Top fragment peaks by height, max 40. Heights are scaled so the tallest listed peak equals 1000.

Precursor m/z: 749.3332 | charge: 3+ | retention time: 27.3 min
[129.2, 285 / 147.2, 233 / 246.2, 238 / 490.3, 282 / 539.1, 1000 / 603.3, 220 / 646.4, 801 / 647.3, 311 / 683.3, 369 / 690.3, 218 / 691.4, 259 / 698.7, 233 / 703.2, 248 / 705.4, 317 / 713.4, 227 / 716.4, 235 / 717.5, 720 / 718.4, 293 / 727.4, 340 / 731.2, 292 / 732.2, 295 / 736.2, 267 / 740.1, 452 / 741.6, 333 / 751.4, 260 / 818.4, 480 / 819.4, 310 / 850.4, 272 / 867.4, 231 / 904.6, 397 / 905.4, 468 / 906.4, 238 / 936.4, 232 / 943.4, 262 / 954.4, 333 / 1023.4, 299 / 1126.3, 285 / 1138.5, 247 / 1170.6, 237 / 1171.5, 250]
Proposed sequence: SEHPESSLSSEEETAGVEN[Deamidated]VK
Chance of being right: 0.98
Close rivals: none close
Modifications: deamidation on N19 | Calculated mass: 2244.9870 Da | Share of listed intensity explained: 55% | Bond coverage: 11 of 20 | Precursor neutral mass: 2244.978 Da | Stretches of unproven order: S1-L8, G16-V17
Annotated peaks: y1-H2O 129.2; y1 147.2; y2 246.2; y4 490.3; y10++ 539.1; y11++ 603.3; y6 646.4; y6 13C 647.3; y13++ 690.3; y7 717.5; y7 13C 718.4; y8 818.4; y8 13C 819.4; b8-NH3 850.4; b8 867.4; b9-H2O 936.4; b18++ 943.4; b9 954.4; b10-H2O 1023.4; b11 1170.6

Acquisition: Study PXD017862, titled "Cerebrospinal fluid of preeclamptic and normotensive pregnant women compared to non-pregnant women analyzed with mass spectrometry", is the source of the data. The sample was taken from Homo sapiens. Recorded for this sample: material: cerebrospinal fluid. Proteins were cut into peptides with trypsin. Spectra from Orbitrap Fusion Lumos, fragmentation method HCD. The fragment scans are low resolution (about ±0.5 m/z).